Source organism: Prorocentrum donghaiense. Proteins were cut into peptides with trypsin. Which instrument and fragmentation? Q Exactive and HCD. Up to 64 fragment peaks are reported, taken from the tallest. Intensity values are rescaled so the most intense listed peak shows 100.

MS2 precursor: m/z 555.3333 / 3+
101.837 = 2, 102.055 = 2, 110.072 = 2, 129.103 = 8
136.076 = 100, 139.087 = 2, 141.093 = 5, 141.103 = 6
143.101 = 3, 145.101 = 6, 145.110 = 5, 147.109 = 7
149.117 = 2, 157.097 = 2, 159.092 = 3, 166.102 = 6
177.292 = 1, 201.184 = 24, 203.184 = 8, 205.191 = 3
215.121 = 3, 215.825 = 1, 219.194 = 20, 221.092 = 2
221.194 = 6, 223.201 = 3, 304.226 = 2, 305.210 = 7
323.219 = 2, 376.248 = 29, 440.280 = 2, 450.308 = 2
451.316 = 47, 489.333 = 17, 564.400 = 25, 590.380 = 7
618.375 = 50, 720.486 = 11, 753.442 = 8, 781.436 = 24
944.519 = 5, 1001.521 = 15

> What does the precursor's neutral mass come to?
1662.978 Da. Working: subtract the proton mass 1.00728 from the m/z, then multiply by 3.

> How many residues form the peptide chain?
9 residues.

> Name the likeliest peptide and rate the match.
(+304.21)-ALEYYGVLK(+304.21) (almost certain)

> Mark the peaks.
Imm-E (102.055), int(GV-CO) (129.103), Imm-Y (136.076), int(GV) (157.097), int(YG) (221.092), tag ion (305.210), b1 (376.248), y1 (451.316), b2 (489.333), y2 (564.400), a3 (590.380), b3 (618.375), y4 (720.486), a4 (753.442), b4 (781.436), b6 (1001.521)

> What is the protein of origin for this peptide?
Uncharacterized protein (PCOR1329_LOCUS62020, A0ABN9W002, Prorocentrum cordatum), residues 206 to 214.